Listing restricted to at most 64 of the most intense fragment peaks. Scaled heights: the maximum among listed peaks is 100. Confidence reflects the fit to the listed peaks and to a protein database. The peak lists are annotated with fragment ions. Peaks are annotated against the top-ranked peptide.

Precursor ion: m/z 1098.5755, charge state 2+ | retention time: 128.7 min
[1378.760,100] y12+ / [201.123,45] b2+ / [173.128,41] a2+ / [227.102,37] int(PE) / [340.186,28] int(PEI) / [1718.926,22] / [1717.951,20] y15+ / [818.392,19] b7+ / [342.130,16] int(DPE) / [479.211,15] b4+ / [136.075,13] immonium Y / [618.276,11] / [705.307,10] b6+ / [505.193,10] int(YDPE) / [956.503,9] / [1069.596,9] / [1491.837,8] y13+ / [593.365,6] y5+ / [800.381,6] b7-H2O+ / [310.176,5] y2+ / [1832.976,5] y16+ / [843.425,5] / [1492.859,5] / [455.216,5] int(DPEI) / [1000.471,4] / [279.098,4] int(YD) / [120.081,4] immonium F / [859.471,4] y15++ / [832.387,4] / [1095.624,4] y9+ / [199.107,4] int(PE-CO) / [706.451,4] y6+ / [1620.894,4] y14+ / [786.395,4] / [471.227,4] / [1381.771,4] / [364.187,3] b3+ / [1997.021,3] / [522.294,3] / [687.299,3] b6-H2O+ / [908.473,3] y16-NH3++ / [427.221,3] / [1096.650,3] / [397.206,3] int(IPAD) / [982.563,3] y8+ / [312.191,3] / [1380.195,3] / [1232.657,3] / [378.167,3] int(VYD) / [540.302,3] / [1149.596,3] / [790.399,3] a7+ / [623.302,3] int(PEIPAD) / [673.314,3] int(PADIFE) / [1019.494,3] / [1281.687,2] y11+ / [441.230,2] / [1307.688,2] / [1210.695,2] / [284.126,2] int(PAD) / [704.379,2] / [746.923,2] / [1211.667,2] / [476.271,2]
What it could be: {"TVYDPEIPADIFELGLIYK": 0.99}
Mods: none
Formula: C105H158N20O31
Monoisotopic mass: 2195.1402 Da
Matched intensity: 78%
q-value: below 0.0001
Measured neutral mass: 2195.136 Da
Residues whose order the peaks leave open: T1-V2, A9-D10, F12-E13, G15-I17, Y18-K19

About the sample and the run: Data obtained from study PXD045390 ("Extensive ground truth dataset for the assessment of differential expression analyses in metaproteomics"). Digestion protease: trypsin. Acquisition details: instrument Orbitrap Exploris 480, fragmentation HCD.